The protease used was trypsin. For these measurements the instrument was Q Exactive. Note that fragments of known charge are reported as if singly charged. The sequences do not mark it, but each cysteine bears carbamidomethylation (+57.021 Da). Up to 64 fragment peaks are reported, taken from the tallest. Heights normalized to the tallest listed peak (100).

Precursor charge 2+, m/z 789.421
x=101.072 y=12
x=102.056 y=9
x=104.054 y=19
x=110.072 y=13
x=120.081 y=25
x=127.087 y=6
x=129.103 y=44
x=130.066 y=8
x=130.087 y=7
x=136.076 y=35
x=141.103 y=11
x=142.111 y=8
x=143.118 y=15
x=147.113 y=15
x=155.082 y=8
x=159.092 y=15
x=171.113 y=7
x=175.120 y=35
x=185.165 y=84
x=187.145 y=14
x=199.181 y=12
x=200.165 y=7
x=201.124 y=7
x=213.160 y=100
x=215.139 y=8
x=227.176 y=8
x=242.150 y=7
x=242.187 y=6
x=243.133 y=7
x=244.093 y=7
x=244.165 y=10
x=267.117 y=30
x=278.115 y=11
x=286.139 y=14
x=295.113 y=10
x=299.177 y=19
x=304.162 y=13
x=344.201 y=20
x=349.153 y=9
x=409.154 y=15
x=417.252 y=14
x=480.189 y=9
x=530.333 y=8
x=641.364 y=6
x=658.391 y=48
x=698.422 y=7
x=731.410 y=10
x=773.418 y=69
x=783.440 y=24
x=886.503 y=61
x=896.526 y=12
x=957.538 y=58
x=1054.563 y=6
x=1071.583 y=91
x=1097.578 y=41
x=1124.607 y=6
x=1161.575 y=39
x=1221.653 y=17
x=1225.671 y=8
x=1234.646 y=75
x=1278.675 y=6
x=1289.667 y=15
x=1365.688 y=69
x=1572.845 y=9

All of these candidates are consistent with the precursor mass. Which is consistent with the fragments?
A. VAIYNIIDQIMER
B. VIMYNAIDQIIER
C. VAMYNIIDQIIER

B, that is, VIMYNAIDQIIER. Matching the b and y ions to the spectrum gives 3 for A, 13 for B and 9 for C.

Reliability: near certain
Fragment assignments:
m/z 213.160: b2
m/z 1071.583: y9
m/z 185.165: a2
m/z 1234.646: y10
m/z 1365.688: y11
m/z 773.418: y6
m/z 886.503: y7
m/z 957.538: y8
m/z 658.391: y5
m/z 136.076: imm(Y)
m/z 175.120: y1
m/z 267.117: MY-CO internal
m/z 344.201: b3
m/z 104.054: imm(M)
m/z 409.154: MYN internal
m/z 417.252: y3
m/z 304.162: y2
m/z 101.072: imm(Q)
m/z 199.181: II-CO internal
m/z 278.115: YN internal
m/z 295.113: MY internal
m/z 102.056: imm(E)
m/z 349.153: YNA internal
m/z 227.176: II internal
m/z 215.139: IE-CO internal
m/z 530.333: y4
m/z 243.133: IE internal
m/z 242.150: QI internal
m/z 244.093: DQ internal
m/z 641.364: y5-NH3
m/z 1054.563: y9-NH3